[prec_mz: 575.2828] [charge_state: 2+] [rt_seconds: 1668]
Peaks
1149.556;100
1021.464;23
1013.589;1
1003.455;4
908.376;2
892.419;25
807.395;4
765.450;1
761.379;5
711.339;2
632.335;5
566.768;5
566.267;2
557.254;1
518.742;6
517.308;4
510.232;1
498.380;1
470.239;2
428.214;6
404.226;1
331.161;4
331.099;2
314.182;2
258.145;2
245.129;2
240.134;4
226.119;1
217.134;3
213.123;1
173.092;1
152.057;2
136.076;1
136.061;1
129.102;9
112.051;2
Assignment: KEMEDTQRL
Confidence: 99%
Alternative assignments: none in contention
Modifications: none | Chemical formula: C46H80N14O18S | Monoisotopic mass: 1148.5496 Da | Error: +1.3 ppm | Bond coverage: 5 of 8 | Protein: SMC5-SMC6 complex localization factor protein 2 (SLF2, Q8IX21) | Protein positions: 674-682 | Organism: Homo sapiens | Precursor neutral mass: 1148.551 Da | Order not fixed by the main ion series: T6-L9
Labelled peaks: b2-18 at 240.134 | b2 at 258.145 | y4 at 517.308 | precursor-17(2+) at 566.768 | y5 at 632.335 | y6 at 761.379 | y7 at 892.419 | y8-18 at 1003.455 | y8 at 1021.464 | precursor at 1149.556

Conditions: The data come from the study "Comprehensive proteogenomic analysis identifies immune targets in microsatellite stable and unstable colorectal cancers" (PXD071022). The analysed material came from Homo sapiens. The sample: material: primary tumor tissue (sigmoid colon); clinical group: colon adenocarcinoma; extract: HLA class I peptides (W6/32 immunoprecipitation). Data were acquired on peptides that had not been treated with a protease. Spectra from Orbitrap Ascend.